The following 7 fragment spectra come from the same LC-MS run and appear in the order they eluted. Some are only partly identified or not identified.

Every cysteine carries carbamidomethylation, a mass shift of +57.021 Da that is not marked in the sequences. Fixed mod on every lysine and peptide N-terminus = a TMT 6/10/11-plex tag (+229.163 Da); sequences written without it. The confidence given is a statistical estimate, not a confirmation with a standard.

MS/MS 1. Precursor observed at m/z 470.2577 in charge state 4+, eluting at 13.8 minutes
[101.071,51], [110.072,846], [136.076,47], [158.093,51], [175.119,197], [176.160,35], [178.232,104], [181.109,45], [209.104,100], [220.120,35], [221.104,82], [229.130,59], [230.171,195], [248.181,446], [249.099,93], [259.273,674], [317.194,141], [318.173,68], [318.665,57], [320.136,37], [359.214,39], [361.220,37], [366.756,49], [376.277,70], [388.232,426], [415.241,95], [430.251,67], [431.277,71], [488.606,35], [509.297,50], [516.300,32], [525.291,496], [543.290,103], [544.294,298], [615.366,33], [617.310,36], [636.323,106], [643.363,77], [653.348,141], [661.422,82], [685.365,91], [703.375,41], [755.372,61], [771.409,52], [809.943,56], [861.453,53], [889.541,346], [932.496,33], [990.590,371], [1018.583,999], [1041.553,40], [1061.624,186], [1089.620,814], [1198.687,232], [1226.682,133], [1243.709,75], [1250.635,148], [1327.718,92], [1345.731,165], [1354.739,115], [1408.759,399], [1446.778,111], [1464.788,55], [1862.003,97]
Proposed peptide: not identified

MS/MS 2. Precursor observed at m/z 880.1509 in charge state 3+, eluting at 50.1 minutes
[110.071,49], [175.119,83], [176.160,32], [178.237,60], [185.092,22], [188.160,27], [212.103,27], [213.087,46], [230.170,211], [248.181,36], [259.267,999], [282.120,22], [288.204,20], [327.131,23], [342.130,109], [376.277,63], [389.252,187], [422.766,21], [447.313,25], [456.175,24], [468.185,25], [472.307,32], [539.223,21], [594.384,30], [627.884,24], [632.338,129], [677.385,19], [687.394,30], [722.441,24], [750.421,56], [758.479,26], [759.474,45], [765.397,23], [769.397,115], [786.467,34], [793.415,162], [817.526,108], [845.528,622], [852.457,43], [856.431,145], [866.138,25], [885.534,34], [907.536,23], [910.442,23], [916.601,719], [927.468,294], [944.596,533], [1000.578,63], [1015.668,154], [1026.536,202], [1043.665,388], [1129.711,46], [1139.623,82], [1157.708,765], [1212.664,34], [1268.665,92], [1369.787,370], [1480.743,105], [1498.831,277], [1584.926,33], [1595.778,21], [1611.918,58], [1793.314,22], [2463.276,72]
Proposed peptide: SKGNVVNPDEIVASHGADTLR as its M+1 isotope, 0.99
Molecular formula: C107[13C]8H191N31[15N]2O37
Theoretical neutral mass: 2636.4288 Da
Explained intensity: 72%
Bond coverage: 15 of 20
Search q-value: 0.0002
From protein: Leucine--tRNA ligase (leuS, P36430)
Organism: Bacillus subtilis
Matched peaks: 110.071 is imm. H; 175.119 is y1+; 185.092 is internal PD-CO; 212.103 is internal NP; 213.087 is internal PD; 230.170 is tag ion; 282.120 is internal SHG; 288.204 is y2+; 327.131 is internal NPD; 342.130 is internal PDE; 389.252 is y3+; 456.175 is internal NPDE; 627.884 is b8++; 632.338 is y6+; 769.397 is y7+; 845.528 is b4+; 856.431 is y8+; 910.442 is y9-NH3+; 916.601 is a5+; 927.468 is y9+; 944.596 is b5+; 1015.668 is a6+; 1026.536 is y10+; 1043.665 is b6+; 1129.711 is a7+; 1139.623 is y11+; 1157.708 is b7+; 1268.665 is y12+; 1369.787 is b9+; 1480.743 is y14+; 1498.831 is b10+; 1611.918 is b11+

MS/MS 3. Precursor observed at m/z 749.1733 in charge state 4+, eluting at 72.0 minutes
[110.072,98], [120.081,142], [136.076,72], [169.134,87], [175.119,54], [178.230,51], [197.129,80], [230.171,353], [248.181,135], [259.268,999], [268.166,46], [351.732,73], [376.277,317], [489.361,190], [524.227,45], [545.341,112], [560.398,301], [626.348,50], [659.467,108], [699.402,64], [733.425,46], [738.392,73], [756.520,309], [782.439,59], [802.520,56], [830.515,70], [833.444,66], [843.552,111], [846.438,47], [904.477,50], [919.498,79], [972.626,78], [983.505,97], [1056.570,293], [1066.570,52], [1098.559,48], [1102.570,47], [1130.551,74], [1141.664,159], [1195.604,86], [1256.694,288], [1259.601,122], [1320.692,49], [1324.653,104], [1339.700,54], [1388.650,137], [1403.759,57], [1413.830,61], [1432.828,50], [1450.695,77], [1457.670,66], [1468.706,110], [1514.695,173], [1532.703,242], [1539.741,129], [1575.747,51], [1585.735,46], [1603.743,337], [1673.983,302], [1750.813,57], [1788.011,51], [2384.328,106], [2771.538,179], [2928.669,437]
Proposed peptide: KNEM[+15.9949]IN[+0.9840]N[+0.9840]FIKPGLEDLAVSR, 0.20; alternatively KNEM[+15.9949]IN[+0.9840]NFIKPGLEDLAVSR as its M+1 isotope, 0.10; alternatively KNEM[+15.9949]INN[+0.9840]FIKPGLEDLAVSR as its M+1 isotope, 0.10; alternatively KN[+0.9840]EM[+15.9949]INN[+0.9840]FIKPGLEDLAVSR, 0.10
Matched peaks for the first candidate: 120.081 is imm. F; 175.119 is y1+; 230.171 is tag ion; 545.341 is y5+; 802.520 is a3+; 830.515 is b3+; 1056.570 is y10+; 1141.664 is b6-CH4SO+; 1195.604 is y19-NH3++; 1256.694 is b7-CH4SO+; 1320.692 is b7+; 1403.759 is b8-CH4SO+; 1413.830 is y11+; 1673.983 is y13+

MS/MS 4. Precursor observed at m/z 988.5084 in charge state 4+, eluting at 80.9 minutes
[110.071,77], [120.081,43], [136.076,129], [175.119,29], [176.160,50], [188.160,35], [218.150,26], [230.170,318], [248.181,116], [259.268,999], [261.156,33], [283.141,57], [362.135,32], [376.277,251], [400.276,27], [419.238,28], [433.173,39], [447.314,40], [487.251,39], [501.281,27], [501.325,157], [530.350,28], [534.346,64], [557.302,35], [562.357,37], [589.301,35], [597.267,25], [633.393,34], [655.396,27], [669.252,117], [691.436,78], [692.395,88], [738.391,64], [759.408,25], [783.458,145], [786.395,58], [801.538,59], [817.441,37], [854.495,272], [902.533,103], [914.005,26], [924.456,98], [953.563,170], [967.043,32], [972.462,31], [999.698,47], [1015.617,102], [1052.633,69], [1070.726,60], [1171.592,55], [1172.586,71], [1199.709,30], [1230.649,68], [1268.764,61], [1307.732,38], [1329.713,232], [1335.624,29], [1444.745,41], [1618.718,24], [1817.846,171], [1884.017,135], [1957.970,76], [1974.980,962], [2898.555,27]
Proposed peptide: AVTPGQAVVFYDGEECLGGGTIDDVYKDGTK as its M+2 isotope, 0.90
Molecular formula: C166[13C]12H277N38[15N]3O57S
Theoretical neutral mass: 3948.0071 Da
Explained intensity: 32%
Bond coverage: 14 of 30
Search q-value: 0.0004
From protein: tRNA-specific 2-thiouridylase MnmA (mnmA, O35020)
Organism: Bacillus subtilis
Matched peaks: 120.081 is imm. F; 136.076 is imm. Y; 230.170 is tag ion; 283.141 is internal PGQ; 376.277 is y1+; 400.276 is b2+; 501.325 is b3+; 534.346 is y3+; 655.396 is b5+; 692.395 is y8++; 783.458 is b6+; 854.495 is b7+; 914.005 is y13++; 953.563 is b8+; 1052.633 is b9+; 1199.709 is b10+; 1268.764 is y7+; 1884.017 is y14+

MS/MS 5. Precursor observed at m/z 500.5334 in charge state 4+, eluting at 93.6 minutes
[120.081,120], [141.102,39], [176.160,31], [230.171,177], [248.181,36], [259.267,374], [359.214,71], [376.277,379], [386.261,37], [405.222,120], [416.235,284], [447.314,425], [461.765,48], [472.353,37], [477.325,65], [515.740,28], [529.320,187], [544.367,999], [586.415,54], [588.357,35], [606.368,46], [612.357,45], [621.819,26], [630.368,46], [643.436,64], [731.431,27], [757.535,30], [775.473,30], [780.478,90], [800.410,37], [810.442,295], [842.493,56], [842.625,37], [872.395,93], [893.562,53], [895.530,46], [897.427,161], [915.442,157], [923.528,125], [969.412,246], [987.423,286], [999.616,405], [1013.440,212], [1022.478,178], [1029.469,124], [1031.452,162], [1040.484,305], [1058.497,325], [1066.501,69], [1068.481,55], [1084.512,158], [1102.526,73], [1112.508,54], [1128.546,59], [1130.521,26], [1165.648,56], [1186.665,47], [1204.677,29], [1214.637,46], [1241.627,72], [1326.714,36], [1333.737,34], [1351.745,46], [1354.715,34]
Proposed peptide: EGLTFDDVLLVPAK, carrying an aluminium ion in place of three protons (+23.958 Da) at an undetermined site, 0.90
From protein: Inosine-5'-monophosphate dehydrogenase (guaB, P21879)
Organism: Bacillus subtilis
Matched peaks: 120.081 is imm. F; 230.171 is tag ion; 359.214 is b1+; 376.277 is y1+; 416.235 is b2+; 447.314 is y2+; 529.320 is b3+; 544.367 is y3+; 612.357 is b4-H2O+; 630.368 is b4+; 643.436 is y4+; 1013.440 is b7-H2O+; 1031.452 is b7+; 1102.526 is a8+; 1112.508 is b8-H2O+; 1130.521 is b8+; 1204.677 is y9-H2O+; 1351.745 is y10-H2O+

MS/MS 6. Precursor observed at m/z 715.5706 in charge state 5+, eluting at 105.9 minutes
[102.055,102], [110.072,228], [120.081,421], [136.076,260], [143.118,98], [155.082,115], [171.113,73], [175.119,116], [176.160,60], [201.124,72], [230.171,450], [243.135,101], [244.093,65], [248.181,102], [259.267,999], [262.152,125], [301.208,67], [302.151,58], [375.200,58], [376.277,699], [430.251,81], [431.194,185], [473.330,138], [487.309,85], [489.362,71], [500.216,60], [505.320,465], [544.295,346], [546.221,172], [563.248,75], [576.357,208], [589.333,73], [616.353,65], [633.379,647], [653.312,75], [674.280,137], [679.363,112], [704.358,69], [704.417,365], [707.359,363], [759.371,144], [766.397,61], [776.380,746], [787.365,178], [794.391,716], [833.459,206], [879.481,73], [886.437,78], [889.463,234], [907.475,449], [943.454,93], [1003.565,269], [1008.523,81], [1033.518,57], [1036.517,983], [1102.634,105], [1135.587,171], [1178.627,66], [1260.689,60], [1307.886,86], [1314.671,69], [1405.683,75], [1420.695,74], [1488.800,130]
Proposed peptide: AENYSLEVGSGSFIPGFEDQLVGLEAGAEK as its M+2 isotope, 0.95
Molecular formula: C154[13C]8H249N35[15N]2O53
Theoretical neutral mass: 3570.8136 Da
Explained intensity: 75%
Bond coverage: 16 of 29
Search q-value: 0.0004
From protein: Trigger factor (tig, P80698)
Organism: Bacillus subtilis
Matched peaks: 102.055 is imm. E; 120.081 is imm. F; 136.076 is imm. Y; 143.118 is internal GL-CO; 155.082 is internal PG; 171.113 is internal GL; 201.124 is internal SL; 230.171 is tag ion; 243.135 is internal LE; 244.093 is internal EN; 301.208 is b1+; 302.151 is internal PGF; 376.277 is y1+; 430.251 is b2+; 431.194 is internal PGFE; 487.309 is y2-H2O+; 505.320 is y2+; 544.295 is b3+; 546.221 is internal PGFED; 576.357 is y3+; 616.353 is y4-NH3+; 633.379 is y4+; 674.280 is internal PGFEDQ; 679.363 is a4+; 704.417 is y5+; 707.359 is b4+; 766.397 is a5+; 776.380 is b5-H2O+; 794.391 is b5+; 833.459 is y6+; 879.481 is a6+; 889.463 is b6-H2O+; 907.475 is b6+; 1003.565 is y8+; 1008.523 is a7+; 1036.517 is b7+; 1102.634 is y9+; 1135.587 is b8+; 1405.683 is b12-H2O+

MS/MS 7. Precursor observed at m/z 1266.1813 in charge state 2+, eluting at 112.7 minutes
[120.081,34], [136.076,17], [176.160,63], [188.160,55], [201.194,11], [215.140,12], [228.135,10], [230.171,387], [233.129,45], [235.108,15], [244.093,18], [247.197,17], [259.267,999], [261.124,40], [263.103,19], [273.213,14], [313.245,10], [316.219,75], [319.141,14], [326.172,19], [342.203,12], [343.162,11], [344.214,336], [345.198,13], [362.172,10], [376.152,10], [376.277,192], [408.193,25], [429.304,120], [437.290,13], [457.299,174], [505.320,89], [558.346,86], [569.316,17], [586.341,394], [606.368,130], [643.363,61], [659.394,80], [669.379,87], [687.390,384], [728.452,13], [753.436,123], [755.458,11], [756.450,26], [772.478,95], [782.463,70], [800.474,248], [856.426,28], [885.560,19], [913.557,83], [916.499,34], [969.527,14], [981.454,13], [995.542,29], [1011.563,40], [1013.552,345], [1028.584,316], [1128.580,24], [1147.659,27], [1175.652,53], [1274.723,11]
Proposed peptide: NLETLIDFVQDPYFTEK as its M+1 isotope, 0.99
Molecular formula: C112[13C]8H182N22[15N]2O35
Theoretical neutral mass: 2529.3409 Da
Explained intensity: 76%
Bond coverage: 16 of 16
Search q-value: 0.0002
From protein: Uncharacterized zinc protease YmfH (ymfH, O31766)
Organism: Bacillus subtilis
Matched peaks: 120.081 is imm. F; 136.076 is imm. Y; 215.140 is internal TL; 228.135 is internal VQ; 230.171 is tag ion; 233.129 is internal PY-CO; 235.108 is internal DF-CO; 244.093 is internal QD; 261.124 is internal PY; 263.103 is internal DF; 316.219 is a1+; 342.203 is internal LID; 343.162 is internal VQD; 344.214 is b1+; 362.172 is internal DFV; 376.152 is internal DPY; 376.277 is y1+; 408.193 is internal PYF; 429.304 is a2+; 457.299 is b2+; 505.320 is y2+; 558.346 is a3+; 569.316 is b3-NH3+; 586.341 is b3+; 606.368 is y3+; 659.394 is a4+; 669.379 is b4-H2O+; 687.390 is b4+; 753.436 is y4+; 772.478 is a5+; 782.463 is b5-H2O+; 800.474 is b5+; 885.560 is a6+; 913.557 is b6+; 916.499 is y5+; 995.542 is y6-H2O+; 1011.563 is b7-NH3+; 1013.552 is y6+; 1028.584 is b7+; 1128.580 is y7+; 1147.659 is a8+; 1175.652 is b8+; 1274.723 is b9+

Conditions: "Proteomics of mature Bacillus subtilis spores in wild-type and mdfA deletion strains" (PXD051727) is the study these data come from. The sample was obtained from Bacillus subtilis PY79. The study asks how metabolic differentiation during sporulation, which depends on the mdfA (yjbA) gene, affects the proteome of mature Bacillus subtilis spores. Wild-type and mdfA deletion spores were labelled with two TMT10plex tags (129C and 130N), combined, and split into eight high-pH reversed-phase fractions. Proteins were cut into peptides with trypsin. Tandem mass spectra were obtained on Orbitrap Fusion.